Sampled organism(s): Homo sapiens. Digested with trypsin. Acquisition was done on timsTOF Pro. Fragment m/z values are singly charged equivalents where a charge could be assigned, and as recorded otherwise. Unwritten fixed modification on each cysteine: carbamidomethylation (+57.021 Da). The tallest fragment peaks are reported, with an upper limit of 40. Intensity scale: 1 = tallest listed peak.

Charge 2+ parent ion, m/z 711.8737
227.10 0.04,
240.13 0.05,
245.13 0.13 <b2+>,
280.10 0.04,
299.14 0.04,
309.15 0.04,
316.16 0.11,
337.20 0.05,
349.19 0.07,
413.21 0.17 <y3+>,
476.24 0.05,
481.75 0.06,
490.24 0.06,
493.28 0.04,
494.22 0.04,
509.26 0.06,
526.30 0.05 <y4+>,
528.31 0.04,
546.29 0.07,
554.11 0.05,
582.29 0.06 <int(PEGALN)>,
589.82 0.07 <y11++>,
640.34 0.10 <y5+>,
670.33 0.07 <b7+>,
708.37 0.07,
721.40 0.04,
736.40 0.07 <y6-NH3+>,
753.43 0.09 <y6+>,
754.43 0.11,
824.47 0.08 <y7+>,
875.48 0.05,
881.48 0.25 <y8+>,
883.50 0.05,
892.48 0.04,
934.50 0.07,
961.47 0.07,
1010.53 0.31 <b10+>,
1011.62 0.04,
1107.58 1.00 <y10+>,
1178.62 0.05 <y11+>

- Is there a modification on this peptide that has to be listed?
  No, none to report.

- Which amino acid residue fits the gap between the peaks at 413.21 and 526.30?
  Difference 113.09, in line with leucine or isoleucine (L/I) (residue mass 113.08).

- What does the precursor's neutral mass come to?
  First m/z − 1.00728, then × 2: 1421.733 Da.

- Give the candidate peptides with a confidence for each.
  MLAPEGALNIHEK
P(correct): 99%

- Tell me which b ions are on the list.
  b2, b7 and b10.

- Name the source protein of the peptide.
  Phosphatidylinositol transfer protein alpha isoform (PITPNA, Q00169), residues 74 to 86.

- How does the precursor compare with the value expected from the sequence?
  That is an error of -0.6 ppm, since the calculated m/z is 711.8741.